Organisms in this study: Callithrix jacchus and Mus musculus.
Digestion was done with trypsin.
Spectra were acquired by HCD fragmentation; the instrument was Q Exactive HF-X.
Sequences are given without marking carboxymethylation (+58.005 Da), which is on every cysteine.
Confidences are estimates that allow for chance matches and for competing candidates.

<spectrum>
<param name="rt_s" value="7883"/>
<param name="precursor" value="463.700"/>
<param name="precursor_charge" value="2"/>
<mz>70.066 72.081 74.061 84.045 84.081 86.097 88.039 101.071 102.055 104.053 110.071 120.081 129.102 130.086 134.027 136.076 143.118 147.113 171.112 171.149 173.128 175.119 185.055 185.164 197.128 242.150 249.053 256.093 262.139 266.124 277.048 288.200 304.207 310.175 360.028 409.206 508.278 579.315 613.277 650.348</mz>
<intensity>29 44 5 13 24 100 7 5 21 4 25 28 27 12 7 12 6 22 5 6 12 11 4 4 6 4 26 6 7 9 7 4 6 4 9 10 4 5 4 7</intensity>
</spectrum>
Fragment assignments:
  147.113 y(1) +K
  262.139 y(2) +D
  409.206 y(3) +F
  508.278 y(4) +V
  579.315 y(5) +A
  650.348 y(6) +A
  277.048 b(2) +DC
  129.102 y(1)-H2O
  130.086 y(1)-NH3
  88.039 a(1)
  249.053 a(2)
  242.150 AAV internal
  72.081 imm V
  84.081 imm K-NH3
  120.081 imm F
Putative peptide: DCAAVFDK
Reliability: near certain
Bond coverage: 6 of 7
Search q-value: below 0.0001
Measured neutral mass: 925.385 Da
Stretches of unproven order: D1-C2